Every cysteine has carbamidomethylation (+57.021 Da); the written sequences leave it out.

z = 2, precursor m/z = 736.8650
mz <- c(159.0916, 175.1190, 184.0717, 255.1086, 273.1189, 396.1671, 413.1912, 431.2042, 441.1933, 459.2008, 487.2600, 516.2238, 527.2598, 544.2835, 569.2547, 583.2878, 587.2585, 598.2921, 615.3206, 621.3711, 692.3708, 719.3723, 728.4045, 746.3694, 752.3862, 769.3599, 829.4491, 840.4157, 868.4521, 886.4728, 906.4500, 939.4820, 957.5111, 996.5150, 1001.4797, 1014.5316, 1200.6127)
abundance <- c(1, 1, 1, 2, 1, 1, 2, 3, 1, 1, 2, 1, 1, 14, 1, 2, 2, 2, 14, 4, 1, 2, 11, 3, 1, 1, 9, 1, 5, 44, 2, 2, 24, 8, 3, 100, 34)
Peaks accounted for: y1 +R (175.1190) | y5 (487.2600) | y6 +G (544.2835) | y7 +A (615.3206) | y8 +L (728.4045) | y9 +T (829.4491) | y10 +G (886.4728) | y11 +A (957.5111) | y12 +G (1014.5316) | y13 +W (1200.6127) | b4 (273.1189) | b5 +W (459.2008) | b6 +G (516.2238) | b7 +A (587.2585) | y6-NH3 (527.2598) | y7-NH3 (598.2921) | y12-H2O (996.5150) | b3-H2O (184.0717) | b4-H2O (255.1086) | a5 (431.2042) | W immonium (159.0916)
ID: GGSAWGAGTLAGPTGGR
Certainty: 99%
Alternative assignments: nothing close
Explained intensity: 90%; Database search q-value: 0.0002; Source protein: NAD(P)H dehydrogenase (quinone) (PPAR00522_LOCUS15298, A0A7S0V6V8); Order taken from the database: G1-A4, P13-G16

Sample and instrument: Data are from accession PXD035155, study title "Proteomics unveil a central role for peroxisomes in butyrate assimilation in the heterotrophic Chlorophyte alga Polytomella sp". The analysed material came from Polytomella sp. SAG 198.80. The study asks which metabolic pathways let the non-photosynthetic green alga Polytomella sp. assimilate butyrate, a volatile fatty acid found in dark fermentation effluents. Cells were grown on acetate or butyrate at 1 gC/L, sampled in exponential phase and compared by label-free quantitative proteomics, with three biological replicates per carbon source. Conditions of this sample: strain: SAG 198.80; material: cells; medium: HBP medium with butyrate (1 gC/L); time: exponential growth phase. Proteins were proteolysed with trypsin. The measurements were made on Q Exactive HF.